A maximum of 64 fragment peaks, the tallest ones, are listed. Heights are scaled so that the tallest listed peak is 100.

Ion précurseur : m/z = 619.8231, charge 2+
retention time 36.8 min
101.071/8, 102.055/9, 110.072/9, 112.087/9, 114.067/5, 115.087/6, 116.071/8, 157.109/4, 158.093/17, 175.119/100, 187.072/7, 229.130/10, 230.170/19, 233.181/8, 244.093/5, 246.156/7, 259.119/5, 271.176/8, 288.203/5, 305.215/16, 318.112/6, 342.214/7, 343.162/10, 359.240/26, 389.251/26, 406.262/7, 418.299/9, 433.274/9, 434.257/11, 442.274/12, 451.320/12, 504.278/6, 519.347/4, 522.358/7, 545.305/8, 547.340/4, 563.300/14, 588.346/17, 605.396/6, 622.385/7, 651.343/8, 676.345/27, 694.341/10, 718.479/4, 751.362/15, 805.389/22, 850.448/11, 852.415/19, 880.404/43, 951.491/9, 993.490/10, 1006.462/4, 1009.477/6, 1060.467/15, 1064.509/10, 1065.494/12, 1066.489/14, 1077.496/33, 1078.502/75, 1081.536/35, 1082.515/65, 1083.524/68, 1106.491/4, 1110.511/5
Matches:
1. (tmtpro)-EEMGELAR (prob. 99%)
Monoisotopic mass: 1237.6297 Da
Precursor mass error: +1.5 ppm
Explained intensity: 40%
Protein: Unconventional myosin-XVIIIa (MYO18A, Q92614)
Location: 1885-1892
Neutral mass: 1237.632 Da
Order taken from the database: none
Annotation: y1 175.119 | b5 880.404 | y6 676.345 | y3 359.240 | y7 805.389 | a5 852.415 | y1-NH3 158.093 | intact tag 305.215 | b4 751.362 | b2 563.300 | b1 434.257 | b3 694.341 | y2-NH3 229.130 | b6 993.490 | immonium R-NH3 112.087 | immonium E 102.055 | y5 545.305 | a1 406.262 | y3-NH3 342.214 | y2 246.156 | int EMG 318.112 | y1-H2O 157.109

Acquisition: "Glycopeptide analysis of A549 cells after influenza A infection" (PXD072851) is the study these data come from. Sample details: organism: Homo sapiens; influenza A virus; strain: A549; material: cells; fraction: F13. The proteins underwent trypsin digestion. The data were collected using HCD fragmentation.